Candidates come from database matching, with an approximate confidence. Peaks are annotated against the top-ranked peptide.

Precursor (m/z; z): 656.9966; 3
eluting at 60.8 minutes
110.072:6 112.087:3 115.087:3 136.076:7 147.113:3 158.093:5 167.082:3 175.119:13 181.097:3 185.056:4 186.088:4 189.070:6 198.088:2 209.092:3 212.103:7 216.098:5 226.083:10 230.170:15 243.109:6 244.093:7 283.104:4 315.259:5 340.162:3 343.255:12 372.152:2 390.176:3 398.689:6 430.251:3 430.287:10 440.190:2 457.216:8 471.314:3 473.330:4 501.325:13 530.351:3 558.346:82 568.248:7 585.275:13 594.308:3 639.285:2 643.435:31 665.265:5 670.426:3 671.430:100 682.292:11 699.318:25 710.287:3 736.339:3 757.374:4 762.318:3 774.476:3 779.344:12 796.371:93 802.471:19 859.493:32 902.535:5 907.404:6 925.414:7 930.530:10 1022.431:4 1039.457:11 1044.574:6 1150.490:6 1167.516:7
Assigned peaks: y1 +R at 175.12; y4 +D[Dehydrated]GQ at 457.22; y5 +Q at 585.28; y6 +N at 699.32; y7 +P at 796.37; y7(2+) at 398.69; y8 +E at 925.41; y9 +N at 1039.46; y11 +GA at 1167.52; b1 +[TMT6plex]-L at 343.26; b2 +S at 430.29; b3 +A at 501.33; b4 +G at 558.35; b5 +L at 671.43; b6 +M at 802.47; b7 +G at 859.49; b8 +A at 930.53; b9 +N at 1044.57; y1-NH3 at 158.09; y4-NH3 at 440.19; y5-NH3 at 568.25; y6-NH3 at 682.29; y7-NH3 at 779.34; y7-NH3(2+) at 390.18; y8-H2O at 907.40; y9-NH3 at 1022.43; y11-NH3 at 1150.49; a1 at 315.26; a3 at 473.33; a4 at 530.35; a5 at 643.44; a6 at 774.48; a8 at 902.54; internal-AN at 186.09; internal-MG at 189.07; internal-QD[Dehydrated]-CO at 198.09; internal-PN at 212.10; internal-SAG at 216.10; internal-QD[Dehydrated] at 226.08; internal-NQ at 243.11; internal-NE at 244.09; internal-QD[Dehydrated]G at 283.10; internal-PNQ at 340.16; internal-GANE at 372.15; immonium R-NH3 at 112.09; tag ion at 230.17
Best candidate: [TMT6plex]-LSAGLMGANEPNQD[Dehydrated]GQR (probable, 85%)
Modified residues: a TMT 6/10/11-plex tag on the N-terminus and dehydration on D14
Elemental formula: C78[13C]4H134N25[15N]O28S
Monoisotopic mass: 1967.9686 Da
Error: -0.3 ppm
Explained intensity: 91%
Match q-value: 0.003
Organism: Drosophila melanogaster

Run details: The specimen is from Drosophila melanogaster. Sample conditions: extract: iPOND streptavidin pull-down of EdU-labelled nascent chromatin; multiplexed conditions: EdU pulse and thymidine chase replicates. The proteins had been digested by trypsin. Fragmentation = HCD.